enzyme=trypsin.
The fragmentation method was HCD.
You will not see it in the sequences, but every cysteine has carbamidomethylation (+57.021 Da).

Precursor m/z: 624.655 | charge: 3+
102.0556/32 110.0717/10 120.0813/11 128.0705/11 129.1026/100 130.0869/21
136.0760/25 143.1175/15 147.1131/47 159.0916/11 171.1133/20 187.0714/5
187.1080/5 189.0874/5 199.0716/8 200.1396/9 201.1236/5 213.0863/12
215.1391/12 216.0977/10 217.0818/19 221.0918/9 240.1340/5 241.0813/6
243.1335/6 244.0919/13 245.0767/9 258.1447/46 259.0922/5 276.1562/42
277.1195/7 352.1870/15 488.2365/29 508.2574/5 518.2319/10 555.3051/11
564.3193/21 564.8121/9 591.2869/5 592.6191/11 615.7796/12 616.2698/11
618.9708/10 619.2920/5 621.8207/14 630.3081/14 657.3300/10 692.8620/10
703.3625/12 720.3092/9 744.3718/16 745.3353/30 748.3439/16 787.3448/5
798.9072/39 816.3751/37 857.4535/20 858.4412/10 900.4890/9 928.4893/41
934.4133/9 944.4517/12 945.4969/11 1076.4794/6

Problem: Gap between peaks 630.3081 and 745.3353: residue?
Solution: Gap: 115.0272 | Match: aspartate (D) | Residue mass: 115.0269

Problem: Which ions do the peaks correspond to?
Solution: y1 (147.1131), y2 (276.1562), y4 (488.2365), y6 (630.3081), y7 (745.3353), y8 (816.3751), y9 (944.4517), y10++ (508.2574), b7 (657.3300), b8 (744.3718), b9 (857.4535), b10 (928.4893), b12++ (564.3193), b13++ (621.8207), b15++ (692.8620), b17++ (798.9072), y1-H2O (129.1026), y1-NH3 (130.0869), y2-H2O (258.1447), b12-H2O++ (555.3051), a10 (900.4890), prec-NH3+++ (618.9708), int. AD (187.0714), int. VS (187.1080), int. AK (200.1396), int. SL (201.1236), int. PD (213.0863), int. AGS (216.0977), int. DE-CO (217.0818), int. AAP (240.1340), int. DE (245.0767), E immonium (102.0556)

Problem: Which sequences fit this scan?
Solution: AAGSRDVSLAKADAAPDEK
Probability correct: 99%

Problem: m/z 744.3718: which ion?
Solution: The ion at m/z 744.3718 is b8, corresponding to the first 8 residues (AAGSRDVS), charge 1+.

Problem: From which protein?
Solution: Polymeric immunoglobulin receptor (PIGR, P01833), residues 567 to 585.